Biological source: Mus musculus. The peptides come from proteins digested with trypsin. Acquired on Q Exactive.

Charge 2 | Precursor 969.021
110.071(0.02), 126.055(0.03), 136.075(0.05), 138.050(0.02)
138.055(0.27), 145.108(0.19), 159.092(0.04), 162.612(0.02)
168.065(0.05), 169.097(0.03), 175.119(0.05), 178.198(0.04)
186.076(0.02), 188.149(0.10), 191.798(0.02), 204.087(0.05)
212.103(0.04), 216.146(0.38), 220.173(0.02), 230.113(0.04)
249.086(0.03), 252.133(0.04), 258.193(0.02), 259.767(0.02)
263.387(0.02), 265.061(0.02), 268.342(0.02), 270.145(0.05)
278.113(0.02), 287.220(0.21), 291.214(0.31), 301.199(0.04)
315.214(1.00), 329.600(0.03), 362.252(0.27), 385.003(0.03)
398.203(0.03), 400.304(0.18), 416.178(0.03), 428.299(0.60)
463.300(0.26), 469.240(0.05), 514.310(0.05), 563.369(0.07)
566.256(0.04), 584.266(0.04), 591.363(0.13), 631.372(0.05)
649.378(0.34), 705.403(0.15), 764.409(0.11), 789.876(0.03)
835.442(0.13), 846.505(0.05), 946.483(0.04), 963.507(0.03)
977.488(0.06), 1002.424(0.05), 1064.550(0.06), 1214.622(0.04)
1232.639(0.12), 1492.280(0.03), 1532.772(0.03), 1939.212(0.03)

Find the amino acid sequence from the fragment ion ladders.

Converting the precursor at m/z 969.021 (2+) to neutral mass gives 1936.027 Da.

y series, read from the C-terminus, beginning at water plus a proton (19.018):
y1 291.214: +272.196 = K(+144.10)
y2 362.252: +71.038 = A
y3 463.300: +101.048 = T
y4 649.378: +186.078 = W
y5 764.409: +115.031 = D
y6 835.442: +71.033 = A
y7 963.507: +128.065 = Q
y8 1064.550: +101.043 = T
y10 1232.639: +168.089 = maybe A + P; order not shown
Last y -> MH+ (whole peptide): 704.40 = an unresolved gap

From a start of one proton (1.007), the b ions read from the N-terminal end:
b1 216.146: +215.139 = A with the terminal +144.10
b2 315.214: +99.068 = V
b3 428.299: +113.085 = L/I
b4 591.363: +163.064 = Y
b5 705.403: +114.040 = N

Together the steps give [iTRAQ4plex]-AVLYN[168.089 Da]TQADWTAK[iTRAQ4plex], with each open stretch written as its mass. I and L are not distinguished.

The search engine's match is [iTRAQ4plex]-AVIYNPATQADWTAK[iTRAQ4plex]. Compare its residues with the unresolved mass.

168.089 Da is PA, whose residues add up to 168.090.
Calculated mass 1936.030 Da; observed 1936.027 Da.

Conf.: 0.99
Identified fragments:
| m/z | ion |
|---|---|
| 315.214 | b(2) |
| 428.299 | b(3) |
| 216.146 | b(1) |
| 649.378 | y(4) |
| 291.214 | y(1) |
| 362.252 | y(2) |
| 463.300 | y(3) |
| 287.220 | a(2) |
| 145.108 | intact tag |
| 400.304 | a(3) |
| 705.403 | b(5) |
| 835.442 | y(6) |
| 591.363 | b(4) |
| 1232.639 | y(10) |
| 764.409 | y(5) |
| 188.149 | a(1) |
| 563.369 | a(4) |
| 1064.550 | y(8) |
| 469.240 | internal PATQA |
| 136.075 | immonium Y |
| 631.372 | y(4)-H2O |
| 270.145 | internal PAT |
| 1214.622 | y(10)-H2O |
| 230.113 | internal TQ |
| 584.266 | internal PATQAD |
| 212.103 | internal NP |
| 159.092 | immonium W |
| 252.133 | internal PAT-H2O |
| 946.483 | y(7)-NH3 |
| 416.178 | internal TQAD |
| 963.507 | y(7) |
| 398.203 | internal PATQ |
| 169.097 | internal PA |
| 278.113 | internal YN |